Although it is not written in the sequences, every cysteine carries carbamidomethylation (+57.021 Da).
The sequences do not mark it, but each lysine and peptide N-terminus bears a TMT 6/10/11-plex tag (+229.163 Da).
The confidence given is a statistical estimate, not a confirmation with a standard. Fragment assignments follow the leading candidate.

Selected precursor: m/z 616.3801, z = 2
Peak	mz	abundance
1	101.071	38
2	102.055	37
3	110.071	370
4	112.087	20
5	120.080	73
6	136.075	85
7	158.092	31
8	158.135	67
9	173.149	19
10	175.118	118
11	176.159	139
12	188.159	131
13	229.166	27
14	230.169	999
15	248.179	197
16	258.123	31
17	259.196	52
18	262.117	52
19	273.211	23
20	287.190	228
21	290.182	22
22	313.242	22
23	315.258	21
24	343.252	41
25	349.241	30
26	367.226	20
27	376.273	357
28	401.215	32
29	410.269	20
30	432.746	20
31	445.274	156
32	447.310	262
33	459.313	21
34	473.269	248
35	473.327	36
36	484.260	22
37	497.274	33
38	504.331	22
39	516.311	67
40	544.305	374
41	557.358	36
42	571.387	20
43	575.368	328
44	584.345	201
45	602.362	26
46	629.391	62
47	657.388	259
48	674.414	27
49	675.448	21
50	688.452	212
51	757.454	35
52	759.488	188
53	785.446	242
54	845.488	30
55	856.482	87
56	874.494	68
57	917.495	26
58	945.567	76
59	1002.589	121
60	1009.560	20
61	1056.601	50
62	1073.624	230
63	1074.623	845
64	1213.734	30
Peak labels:
y1 +K	376.273
y2 +A	447.310
y3 +Q	575.368
y4 +I	688.452
y5 +A	759.488
y6 +W	945.567
b1 +G	287.190
b2 +W	473.269
b3 +A	544.305
b4 +I	657.388
b5 +Q	785.446
b6 +A	856.482
y3-H2O	557.358
a1	259.196
a2	445.274
a3	516.311
a4	629.391
a5	757.454
internal WA	258.123
imm(Q)	101.071
cleaved tag	230.169
Matches:
1. GWAIQAK (0.99)
Modified residues: only the fixed ones; Molecular formula: C52[13C]8H96N12[15N]2O13; Precursor error: -2.8 ppm; Share of listed intensity explained: 56%; Cleavages seen: 6 of 6; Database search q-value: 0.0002; Protein: C2 domain-containing protein (NEMVEDRAFT_v1g86315, A7RLZ1)

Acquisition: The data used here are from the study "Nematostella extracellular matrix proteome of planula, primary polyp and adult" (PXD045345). The biological source of the sample is Nematostella vectensis. Experimental condition: material: decellularized mesoglea (extracellular matrix). Cleaved with trypsin. Instrument = Q Exactive.